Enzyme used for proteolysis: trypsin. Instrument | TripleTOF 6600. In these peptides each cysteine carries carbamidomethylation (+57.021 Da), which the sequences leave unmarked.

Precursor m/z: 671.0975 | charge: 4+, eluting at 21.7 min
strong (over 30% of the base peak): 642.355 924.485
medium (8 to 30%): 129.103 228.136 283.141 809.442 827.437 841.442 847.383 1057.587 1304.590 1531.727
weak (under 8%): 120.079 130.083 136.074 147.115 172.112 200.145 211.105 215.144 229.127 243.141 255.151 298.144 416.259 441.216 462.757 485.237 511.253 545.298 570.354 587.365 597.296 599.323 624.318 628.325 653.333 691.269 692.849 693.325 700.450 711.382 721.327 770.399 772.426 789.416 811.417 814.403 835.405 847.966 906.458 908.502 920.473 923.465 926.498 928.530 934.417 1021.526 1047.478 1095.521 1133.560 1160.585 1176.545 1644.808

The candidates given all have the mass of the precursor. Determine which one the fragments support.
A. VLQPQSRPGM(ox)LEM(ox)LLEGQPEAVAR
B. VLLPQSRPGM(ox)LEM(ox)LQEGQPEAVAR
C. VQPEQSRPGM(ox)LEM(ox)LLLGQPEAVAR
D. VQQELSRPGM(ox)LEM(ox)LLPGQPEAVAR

(D)
Matched b and y ion counts: 5 for A, 6 for B, 6 for C and 15 for D.

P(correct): 99%
Peak assignments: [(211.105, "b2-NH3"), (228.136, "b2"), (229.127, "y2-NH3"), (283.141, "int(PGQ)"), (416.259, "y4"), (462.757, "y9^2+"), (485.237, "b4"), (545.298, "y5"), (628.325, "b11^2+"), (642.355, "y6"), (692.849, "b12^2+"), (770.399, "y14^2+"), (809.442, "y8-H2O"), (814.403, "b14-NH3^2+"), (827.437, "y8"), (835.405, "y15-NH3^2+"), (841.442, "b7"), (924.485, "y9"), (1133.560, "b20^2+"), (1160.585, "b21-NH3^2+"), (1531.727, "b13"), (1644.808, "b14")]